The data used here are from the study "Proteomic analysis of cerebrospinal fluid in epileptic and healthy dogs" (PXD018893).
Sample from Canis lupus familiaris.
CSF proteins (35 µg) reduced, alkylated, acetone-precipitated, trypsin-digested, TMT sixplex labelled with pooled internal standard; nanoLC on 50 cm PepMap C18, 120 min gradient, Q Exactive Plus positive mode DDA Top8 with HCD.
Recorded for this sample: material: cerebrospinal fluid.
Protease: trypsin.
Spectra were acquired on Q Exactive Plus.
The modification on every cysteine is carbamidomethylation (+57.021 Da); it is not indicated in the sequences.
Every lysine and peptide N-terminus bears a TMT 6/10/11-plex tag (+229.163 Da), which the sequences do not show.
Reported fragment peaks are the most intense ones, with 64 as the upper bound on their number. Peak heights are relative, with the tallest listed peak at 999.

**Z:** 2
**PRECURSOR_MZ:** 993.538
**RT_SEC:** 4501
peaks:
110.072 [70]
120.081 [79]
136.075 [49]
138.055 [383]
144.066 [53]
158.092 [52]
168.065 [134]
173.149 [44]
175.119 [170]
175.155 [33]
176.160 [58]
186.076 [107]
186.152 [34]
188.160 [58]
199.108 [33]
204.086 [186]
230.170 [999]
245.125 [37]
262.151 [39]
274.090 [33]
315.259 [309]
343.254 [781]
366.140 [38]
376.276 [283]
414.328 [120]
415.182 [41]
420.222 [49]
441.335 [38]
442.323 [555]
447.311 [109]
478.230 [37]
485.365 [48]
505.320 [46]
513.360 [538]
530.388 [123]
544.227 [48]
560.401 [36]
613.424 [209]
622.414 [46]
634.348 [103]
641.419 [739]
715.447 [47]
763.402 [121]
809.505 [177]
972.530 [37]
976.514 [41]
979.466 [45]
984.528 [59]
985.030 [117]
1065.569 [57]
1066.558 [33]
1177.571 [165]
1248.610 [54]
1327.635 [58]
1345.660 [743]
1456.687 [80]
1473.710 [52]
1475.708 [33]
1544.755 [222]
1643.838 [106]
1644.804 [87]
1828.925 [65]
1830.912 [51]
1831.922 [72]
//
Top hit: LVAQPAPTSEELTSASR
Chance of being right: 99%
Formula: C82[13C]4H145N22[15N]O30
Matched intensity: 71%
Bond coverage: 12 of 16
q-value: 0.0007
Taxon: Canis lupus
Measured neutral mass: 1985.061 Da
Termini: one end was not made by the enzyme
Fragment ions:
230.170 cleaved tag
343.254 b1
1345.660 y13
641.419 b4
442.323 b2
513.360 b3
315.259 a1
1544.755 y15
613.424 a4
809.505 b6
175.119 y1
1177.571 y11
763.402 y7
414.328 a2
985.030 precursor-NH3^2
634.348 y6
1456.687 y14-NH3
984.528 precursor-H2O^2
1248.610 y12
1473.710 y14
158.092 y1-NH3
420.222 y4
544.227 internal PTSEE
485.365 a3
979.466 y9
415.182 internal PTSE
262.151 y2
245.125 y2-NH3
199.108 internal PT